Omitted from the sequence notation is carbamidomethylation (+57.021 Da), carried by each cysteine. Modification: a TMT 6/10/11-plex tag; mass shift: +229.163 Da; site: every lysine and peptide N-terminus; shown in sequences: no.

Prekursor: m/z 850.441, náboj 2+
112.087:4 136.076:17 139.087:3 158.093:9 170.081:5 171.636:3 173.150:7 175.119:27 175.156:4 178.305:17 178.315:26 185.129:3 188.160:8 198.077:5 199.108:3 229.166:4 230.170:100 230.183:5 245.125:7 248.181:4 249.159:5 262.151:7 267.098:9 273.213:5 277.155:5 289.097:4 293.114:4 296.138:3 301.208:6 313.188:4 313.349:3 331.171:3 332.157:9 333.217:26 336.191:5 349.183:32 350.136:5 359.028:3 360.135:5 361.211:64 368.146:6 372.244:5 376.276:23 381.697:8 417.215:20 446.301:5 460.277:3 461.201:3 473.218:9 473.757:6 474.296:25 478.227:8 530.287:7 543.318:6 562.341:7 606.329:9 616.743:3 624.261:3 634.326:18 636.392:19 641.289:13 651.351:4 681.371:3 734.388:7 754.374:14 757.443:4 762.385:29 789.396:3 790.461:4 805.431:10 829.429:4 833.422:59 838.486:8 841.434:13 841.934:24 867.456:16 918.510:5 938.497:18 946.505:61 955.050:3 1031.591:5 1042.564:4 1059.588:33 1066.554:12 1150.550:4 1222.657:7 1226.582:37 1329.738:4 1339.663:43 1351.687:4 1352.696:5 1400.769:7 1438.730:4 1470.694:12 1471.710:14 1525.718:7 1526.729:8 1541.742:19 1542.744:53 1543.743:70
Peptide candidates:
* MLCQALLYESSR, probability 99%
Formula: C70[13C]4H123N18[15N]O22S2
Explained intensity: 64%
Labelled peaks:
112.087 imm R-NH3
136.076 imm Y
158.093 y1-NH3
175.119 y1
185.129 internal AL
230.170 tag ion
245.125 y2-NH3
249.159 internal LY-CO
262.151 y2
277.155 internal LY
289.097 internal CQ
293.114 internal YE
313.188 internal QAL
331.171 y3-H2O
332.157 y3-NH3
333.217 a1
349.183 y3
360.135 internal CQA
361.211 b1
446.301 a2
461.201 y4-NH3
473.218 internal LCQA
474.296 b2
478.227 y4
606.329 a3
624.261 y5-NH3
634.326 b3
641.289 y5
734.388 a4
754.374 y6
762.385 b4
805.431 a5
833.422 b5
841.434 precursor-H2O 2+
841.934 precursor-NH3 2+
867.456 y7
918.510 a6
938.497 y8
946.505 b6
1031.591 a7
1042.564 b7-NH3
1059.588 b7
1066.554 y9
1222.657 b8
1226.582 y10
1339.663 y11
1351.687 b9
1352.696 b9 M+1
1438.730 b10

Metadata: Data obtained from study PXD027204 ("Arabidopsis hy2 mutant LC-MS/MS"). Organism(s): Arabidopsis thaliana. The sample: strain: Col-4; material: seedlings; genotype: wild type; medium: half-strength Murashige and Skoog, 1% sucrose, agar; fraction: 5. Proteolysis was carried out with trypsin. Instrument = Orbitrap Fusion Lumos; fragmentation = HCD.